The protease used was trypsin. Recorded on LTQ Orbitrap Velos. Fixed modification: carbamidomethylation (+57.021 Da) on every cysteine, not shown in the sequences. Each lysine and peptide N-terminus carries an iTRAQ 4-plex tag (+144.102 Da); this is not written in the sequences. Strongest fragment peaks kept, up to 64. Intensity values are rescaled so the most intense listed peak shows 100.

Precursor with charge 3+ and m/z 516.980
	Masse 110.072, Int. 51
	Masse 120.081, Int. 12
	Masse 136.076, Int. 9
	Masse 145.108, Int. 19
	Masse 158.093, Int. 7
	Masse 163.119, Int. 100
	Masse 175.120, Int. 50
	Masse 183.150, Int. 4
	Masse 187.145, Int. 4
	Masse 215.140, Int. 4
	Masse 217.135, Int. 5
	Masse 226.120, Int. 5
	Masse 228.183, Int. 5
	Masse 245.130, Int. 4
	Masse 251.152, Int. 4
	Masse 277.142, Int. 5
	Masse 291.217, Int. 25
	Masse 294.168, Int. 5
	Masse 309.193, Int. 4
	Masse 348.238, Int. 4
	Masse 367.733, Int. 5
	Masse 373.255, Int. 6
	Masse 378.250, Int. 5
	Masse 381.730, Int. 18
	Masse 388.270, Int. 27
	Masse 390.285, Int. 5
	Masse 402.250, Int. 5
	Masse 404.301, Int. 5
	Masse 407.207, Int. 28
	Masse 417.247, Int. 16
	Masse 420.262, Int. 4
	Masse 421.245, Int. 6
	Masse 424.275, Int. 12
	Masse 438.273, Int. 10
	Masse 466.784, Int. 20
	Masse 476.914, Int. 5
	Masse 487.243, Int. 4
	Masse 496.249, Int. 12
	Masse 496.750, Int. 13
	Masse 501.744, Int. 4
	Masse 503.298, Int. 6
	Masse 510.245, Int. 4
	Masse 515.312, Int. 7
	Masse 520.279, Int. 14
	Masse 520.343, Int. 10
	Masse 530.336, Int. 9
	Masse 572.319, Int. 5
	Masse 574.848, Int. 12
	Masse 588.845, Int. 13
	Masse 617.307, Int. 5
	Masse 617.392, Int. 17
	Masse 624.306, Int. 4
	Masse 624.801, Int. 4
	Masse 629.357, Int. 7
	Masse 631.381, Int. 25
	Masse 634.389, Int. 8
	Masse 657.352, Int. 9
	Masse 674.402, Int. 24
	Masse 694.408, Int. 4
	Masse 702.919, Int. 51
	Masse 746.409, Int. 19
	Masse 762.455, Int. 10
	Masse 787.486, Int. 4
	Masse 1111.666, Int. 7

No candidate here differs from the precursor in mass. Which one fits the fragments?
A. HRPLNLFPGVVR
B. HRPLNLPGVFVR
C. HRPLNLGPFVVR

Candidate C: HRPLNLGPFVVR. How many b and y ions match? 10 for A, 9 for B and 13 for C.

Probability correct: 0.99
Labelled peaks: y1 175.120 | y3 373.255 | y5^2+ 309.193 | y6 674.402 | y7 787.486 | y10 1111.666 | y11^2+ 634.389 | b2 438.273 | b5 762.455 | b5^2+ 381.730 | b7^2+ 466.784 | b8^2+ 515.312 | b9^2+ 588.845 | y1-17 158.093 | y4-17 503.298 | b2-18 420.262 | b2-17 421.245 | b4-17 631.381 | imm. H 110.072 | imm. F 120.081 | intact tag 145.108